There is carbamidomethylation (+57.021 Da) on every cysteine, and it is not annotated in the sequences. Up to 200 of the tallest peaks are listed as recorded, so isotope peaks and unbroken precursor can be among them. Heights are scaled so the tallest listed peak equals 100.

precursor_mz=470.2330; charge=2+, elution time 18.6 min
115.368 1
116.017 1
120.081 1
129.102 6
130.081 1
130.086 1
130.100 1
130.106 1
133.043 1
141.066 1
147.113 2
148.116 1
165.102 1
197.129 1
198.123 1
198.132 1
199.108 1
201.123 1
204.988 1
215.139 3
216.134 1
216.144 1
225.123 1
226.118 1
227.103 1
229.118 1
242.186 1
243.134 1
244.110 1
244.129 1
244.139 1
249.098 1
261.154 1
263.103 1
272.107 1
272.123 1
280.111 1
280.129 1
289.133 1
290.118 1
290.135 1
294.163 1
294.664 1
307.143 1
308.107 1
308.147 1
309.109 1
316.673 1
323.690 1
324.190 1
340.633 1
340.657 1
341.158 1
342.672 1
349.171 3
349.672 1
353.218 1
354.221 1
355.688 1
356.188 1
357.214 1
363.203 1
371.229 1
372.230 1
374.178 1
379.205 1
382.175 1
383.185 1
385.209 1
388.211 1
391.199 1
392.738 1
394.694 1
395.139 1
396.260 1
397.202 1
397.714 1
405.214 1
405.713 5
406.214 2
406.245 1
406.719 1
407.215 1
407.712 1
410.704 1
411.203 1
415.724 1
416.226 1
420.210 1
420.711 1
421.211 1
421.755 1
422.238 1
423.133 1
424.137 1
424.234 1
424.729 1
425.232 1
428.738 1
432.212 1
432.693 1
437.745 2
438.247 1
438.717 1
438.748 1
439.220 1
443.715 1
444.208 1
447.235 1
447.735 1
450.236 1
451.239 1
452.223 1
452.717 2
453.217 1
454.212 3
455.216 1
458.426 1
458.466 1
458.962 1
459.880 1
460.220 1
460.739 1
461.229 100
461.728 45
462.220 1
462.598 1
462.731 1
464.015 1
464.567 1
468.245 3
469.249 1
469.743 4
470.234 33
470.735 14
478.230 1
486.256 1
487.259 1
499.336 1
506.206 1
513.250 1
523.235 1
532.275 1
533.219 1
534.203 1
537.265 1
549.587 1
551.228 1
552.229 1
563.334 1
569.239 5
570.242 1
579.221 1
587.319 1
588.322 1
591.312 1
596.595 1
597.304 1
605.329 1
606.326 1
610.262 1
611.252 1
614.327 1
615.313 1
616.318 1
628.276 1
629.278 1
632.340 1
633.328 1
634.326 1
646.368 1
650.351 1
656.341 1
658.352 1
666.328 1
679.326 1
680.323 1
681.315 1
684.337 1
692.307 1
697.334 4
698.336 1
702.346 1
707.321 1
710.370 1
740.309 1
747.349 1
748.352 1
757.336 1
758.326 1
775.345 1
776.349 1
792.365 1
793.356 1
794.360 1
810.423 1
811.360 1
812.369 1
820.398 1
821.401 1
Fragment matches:
m/z 147.11: y1
m/z 307.14: y2
m/z 454.21: y3
m/z 569.24: y4
m/z 697.33: y5
m/z 349.17: y5(2+)
m/z 810.42: y6
m/z 405.71: y6(2+)
m/z 243.13: b2
m/z 371.23: b3
m/z 486.26: b4
m/z 633.33: b5
m/z 793.36: b6
m/z 129.10: y1-18
m/z 130.09: y1-17
m/z 289.13: y2-18
m/z 290.12: y2-17
m/z 551.23: y4-18
m/z 679.33: y5-18
m/z 340.66: y5-17(2+)
m/z 397.20: y6-17(2+)
m/z 225.12: b2-18
m/z 353.22: b3-18
m/z 468.25: b4-18
m/z 615.31: b5-18
m/z 775.35: b6-18
m/z 215.14: a2
m/z 605.33: a5
m/z 461.23: precursor-18(2+)
m/z 470.23: precursor(2+)
m/z 216.13: KD-28 internal
m/z 242.19: LK internal
m/z 244.13: KD internal
m/z 263.10: DF internal
m/z 280.11: FC-28 internal
m/z 308.11: FC internal
m/z 357.21: LKD internal
m/z 391.20: KDF internal
m/z 423.13: DFC internal
m/z 120.08: imm. F
m/z 133.04: imm. C(cam)
m/z 148.12: y1 isotope
m/z 216.14: a2 isotope
m/z 244.14: b2 isotope
m/z 290.14: y2-18 isotope
m/z 308.15: y2 isotope
m/z 309.11: FC internal isotope
m/z 341.16: y5-17(2+) isotope
m/z 349.67: y5(2+) isotope
m/z 354.22: b3-18 isotope
m/z 372.23: b3 isotope
m/z 406.21: y6(2+) isotope
m/z 406.72: y6(2+) 2nd isotope
m/z 424.14: DFC internal isotope
m/z 455.22: y3 isotope
m/z 461.73: precursor-18(2+) isotope
m/z 469.25: b4-18 isotope
m/z 470.74: precursor(2+) isotope
m/z 487.26: b4 isotope
m/z 552.23: y4-18 isotope
m/z 570.24: y4 isotope
m/z 616.32: b5-18 isotope
m/z 634.33: b5 isotope
m/z 680.32: y5-18 isotope
m/z 698.34: y5 isotope
m/z 776.35: b6-18 isotope
m/z 794.36: b6 isotope
Peptide call: ELKDFCK
Conf.: 99%
Share of listed intensity explained: 92%; Cleavages seen: 6 of 6; Precursor neutral mass: 938.451 Da; Order not fixed by the main ion series: none

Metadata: Fragmented using HCD. Origin: chemical peptide synthesis.